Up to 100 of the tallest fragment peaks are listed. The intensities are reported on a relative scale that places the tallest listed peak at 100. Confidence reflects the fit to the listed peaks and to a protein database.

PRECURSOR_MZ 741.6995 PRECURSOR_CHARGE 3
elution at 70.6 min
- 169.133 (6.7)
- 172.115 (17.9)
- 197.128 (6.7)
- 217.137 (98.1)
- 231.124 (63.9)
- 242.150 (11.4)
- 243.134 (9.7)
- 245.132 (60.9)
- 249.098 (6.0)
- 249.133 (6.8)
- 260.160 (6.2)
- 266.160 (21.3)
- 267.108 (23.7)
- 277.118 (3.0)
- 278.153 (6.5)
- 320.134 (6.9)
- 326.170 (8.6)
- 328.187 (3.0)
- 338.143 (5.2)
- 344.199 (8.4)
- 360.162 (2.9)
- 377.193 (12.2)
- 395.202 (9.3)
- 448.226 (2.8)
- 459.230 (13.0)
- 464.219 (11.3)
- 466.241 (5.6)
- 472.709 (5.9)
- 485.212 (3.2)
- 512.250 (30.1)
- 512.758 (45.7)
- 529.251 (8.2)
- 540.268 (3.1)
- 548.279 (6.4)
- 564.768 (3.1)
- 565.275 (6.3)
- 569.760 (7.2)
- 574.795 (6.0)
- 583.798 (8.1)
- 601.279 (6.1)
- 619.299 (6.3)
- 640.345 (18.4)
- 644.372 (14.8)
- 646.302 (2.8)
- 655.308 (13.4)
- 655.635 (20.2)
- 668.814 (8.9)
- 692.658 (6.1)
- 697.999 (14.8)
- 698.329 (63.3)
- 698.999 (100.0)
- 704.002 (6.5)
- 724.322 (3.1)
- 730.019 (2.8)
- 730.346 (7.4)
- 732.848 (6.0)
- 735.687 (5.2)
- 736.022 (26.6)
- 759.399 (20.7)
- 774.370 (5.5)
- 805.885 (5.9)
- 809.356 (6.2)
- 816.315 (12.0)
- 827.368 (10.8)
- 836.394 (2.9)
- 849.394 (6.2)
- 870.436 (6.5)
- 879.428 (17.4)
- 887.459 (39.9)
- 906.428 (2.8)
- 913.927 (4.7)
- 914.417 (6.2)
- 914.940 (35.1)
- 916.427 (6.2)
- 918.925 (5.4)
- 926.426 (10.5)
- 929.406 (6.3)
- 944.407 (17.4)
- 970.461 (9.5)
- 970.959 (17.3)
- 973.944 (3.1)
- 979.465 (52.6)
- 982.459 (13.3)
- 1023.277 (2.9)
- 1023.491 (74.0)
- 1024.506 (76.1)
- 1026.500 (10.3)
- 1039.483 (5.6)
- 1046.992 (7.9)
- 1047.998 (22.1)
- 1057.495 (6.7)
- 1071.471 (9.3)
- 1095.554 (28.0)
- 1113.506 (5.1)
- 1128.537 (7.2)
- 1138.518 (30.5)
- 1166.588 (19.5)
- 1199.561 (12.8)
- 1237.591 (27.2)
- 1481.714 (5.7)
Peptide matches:
1. KHEAFESDLAAHQDRVEQI (prob. 0.99)
PTMs: none
Calculated monoisotopic mass: 2222.0716 Da
Bond coverage: 14 of 18
Precursor neutral mass: 2222.077 Da
Annotation: {"y2-H2O+": 242.150, "y2-NH3+": 243.134, "internal HE-H2O": 249.098, "b2-NH3+": 249.133, "y2+": 260.160, "b2+": 266.160, "internal HE": 267.108, "internal FE": 277.118, "internal HEA-H2O": 320.134, "internal HEA": 338.143, "b3-H2O+": 377.193, "b3+": 395.202, "b4-H2O+": 448.226, "b4+": 466.241, "b8++": 472.709, "internal HEAF": 485.212, "y8++": 512.758, "b9++": 529.251, "y9++": 548.279, "b10++": 564.768, "y10-H2O++": 574.795, "y10++": 583.798, "y11++": 640.345, "y5+": 644.372, "b12++": 668.814, "y18+++": 698.999, "b13-NH3++": 724.322, "b13++": 732.848, "precursor-H2O+++": 735.687, "precursor-NH3+++": 736.022, "y6+": 759.399, "y14++": 805.885, "y7-NH3+": 870.436, "y15++": 879.428, "y7+": 887.459, "y16-NH3++": 906.428, "y16++": 914.940, "b8+": 944.407, "y17-H2O++": 970.461, "y17-NH3++": 970.959, "b17-NH3++": 973.944, "y17++": 979.465, "b17++": 982.459, "y8+": 1024.506, "b9-H2O+": 1039.483, "y18++": 1047.998, "b9+": 1057.495, "y9+": 1095.554, "b10+": 1128.537, "y10+": 1166.588, "b11+": 1199.561, "y13+": 1481.714}

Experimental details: The sample was taken from Homo sapiens. The sample: material: peripheral blood mononuclear cell nuclear extract; treatment: none (nuclear proteome); extract: nuclear extract, FASP digest; method: label-free, SAX fractionation; fraction: SAX pH 5. The fragments were produced by HCD.